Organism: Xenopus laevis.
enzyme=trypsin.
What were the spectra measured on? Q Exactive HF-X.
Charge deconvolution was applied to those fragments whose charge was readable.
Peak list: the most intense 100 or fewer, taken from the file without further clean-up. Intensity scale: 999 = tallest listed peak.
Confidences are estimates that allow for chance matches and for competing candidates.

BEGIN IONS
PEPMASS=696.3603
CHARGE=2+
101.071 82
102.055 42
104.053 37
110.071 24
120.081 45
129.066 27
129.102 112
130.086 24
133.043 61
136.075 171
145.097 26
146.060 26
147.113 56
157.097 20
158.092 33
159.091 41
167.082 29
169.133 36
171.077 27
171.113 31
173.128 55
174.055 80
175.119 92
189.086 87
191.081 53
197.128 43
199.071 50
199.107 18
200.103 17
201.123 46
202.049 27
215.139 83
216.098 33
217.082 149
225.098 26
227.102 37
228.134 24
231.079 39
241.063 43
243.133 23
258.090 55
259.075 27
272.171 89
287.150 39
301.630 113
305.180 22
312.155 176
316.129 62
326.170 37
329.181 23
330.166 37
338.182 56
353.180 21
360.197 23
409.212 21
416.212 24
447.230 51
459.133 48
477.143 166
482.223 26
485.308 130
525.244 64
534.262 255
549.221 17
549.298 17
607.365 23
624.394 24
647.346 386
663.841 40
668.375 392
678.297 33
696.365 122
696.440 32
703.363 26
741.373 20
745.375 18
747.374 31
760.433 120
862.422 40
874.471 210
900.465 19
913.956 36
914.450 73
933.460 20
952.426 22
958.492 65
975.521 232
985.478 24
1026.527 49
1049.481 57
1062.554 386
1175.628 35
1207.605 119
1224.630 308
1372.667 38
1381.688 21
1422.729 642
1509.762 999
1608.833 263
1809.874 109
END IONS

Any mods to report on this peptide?
No reportable modification.

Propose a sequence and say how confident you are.
DTLSTNIISSGQR, confident

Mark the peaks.
- imm. Q, 101.07
- y1-NH3, 158.09
- y1, 175.12
- a2, 189.09
- b2-H2O, 199.07
- b2, 217.08
- b3-H2O, 312.16
- internal TNI, 329.18
- b3, 330.17
- y3, 360.20
- internal LSTN, 416.21
- y4, 447.23
- y5, 534.26
- y6, 647.35
- b7, 745.38
- y7, 760.43
- y8, 874.47
- y9-NH3, 958.49
- y9, 975.52
- y10, 1062.55
- y11, 1175.63

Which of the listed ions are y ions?
y1, y3, y4, y5, y6, y7, y8, y9, y10 and y11.